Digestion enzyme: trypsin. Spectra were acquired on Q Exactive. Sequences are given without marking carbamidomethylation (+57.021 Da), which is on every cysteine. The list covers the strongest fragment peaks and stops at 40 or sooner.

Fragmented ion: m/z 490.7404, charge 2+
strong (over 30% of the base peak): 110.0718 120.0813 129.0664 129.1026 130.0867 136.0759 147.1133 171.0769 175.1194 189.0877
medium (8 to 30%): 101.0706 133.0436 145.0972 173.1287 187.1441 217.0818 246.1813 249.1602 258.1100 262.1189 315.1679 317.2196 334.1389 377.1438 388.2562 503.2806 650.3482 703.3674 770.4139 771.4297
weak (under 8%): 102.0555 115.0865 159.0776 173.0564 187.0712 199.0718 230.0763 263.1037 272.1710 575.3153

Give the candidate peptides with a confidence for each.
TDNFDAAVK
Conf.: 99%

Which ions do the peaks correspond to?
120.0813: immonium F, 129.1026: y1-H2O, 130.0867: y1-NH3, 147.1133: y1, 189.0877: a2, 199.0718: b2-H2O, 217.0818: b2, 246.1813: y2, 258.1100: internal-DAA, 317.2196: y3, 334.1389: internal-FDA, 377.1438: internal-DNF, 388.2562: y4, 503.2806: y5, 650.3482: y6

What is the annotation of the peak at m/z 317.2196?
mz=317.2196; ion=y3; description=the last 3 residues (AVK), charge 1+

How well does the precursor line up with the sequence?
Compared with the calculated m/z (490.7378), the error amounts to +5.3 ppm.